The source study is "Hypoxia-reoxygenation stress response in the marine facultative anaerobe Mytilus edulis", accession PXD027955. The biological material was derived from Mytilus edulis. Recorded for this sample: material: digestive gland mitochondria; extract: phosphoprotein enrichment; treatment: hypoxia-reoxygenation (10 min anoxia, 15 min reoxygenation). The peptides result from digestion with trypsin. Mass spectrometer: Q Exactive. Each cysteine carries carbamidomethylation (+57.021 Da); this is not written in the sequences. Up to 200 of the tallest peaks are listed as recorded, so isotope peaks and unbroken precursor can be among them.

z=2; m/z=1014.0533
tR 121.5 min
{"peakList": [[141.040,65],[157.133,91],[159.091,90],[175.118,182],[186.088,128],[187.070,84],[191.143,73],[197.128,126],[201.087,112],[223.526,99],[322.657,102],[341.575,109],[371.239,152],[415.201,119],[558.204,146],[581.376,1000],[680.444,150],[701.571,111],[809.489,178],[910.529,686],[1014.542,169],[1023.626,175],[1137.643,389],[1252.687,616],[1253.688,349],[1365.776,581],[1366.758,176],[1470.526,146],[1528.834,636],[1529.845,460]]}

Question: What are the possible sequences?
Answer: LAEGQYLDNLTEVPLPVR
Estimated confidence: 0.90
Not ruled out: n/a

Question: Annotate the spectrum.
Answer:
a2 157.13
y1 175.12
int. GQ 186.09
int. EG 187.07
int. VP 197.13
int. AE 201.09
y3 371.24
y5 581.38
y6 680.44
y7 809.49
y8 910.53
y9 1023.63
y11 1252.69
y11 isotope 1253.69
y12 1365.78
y13 1528.83
y13 isotope 1529.85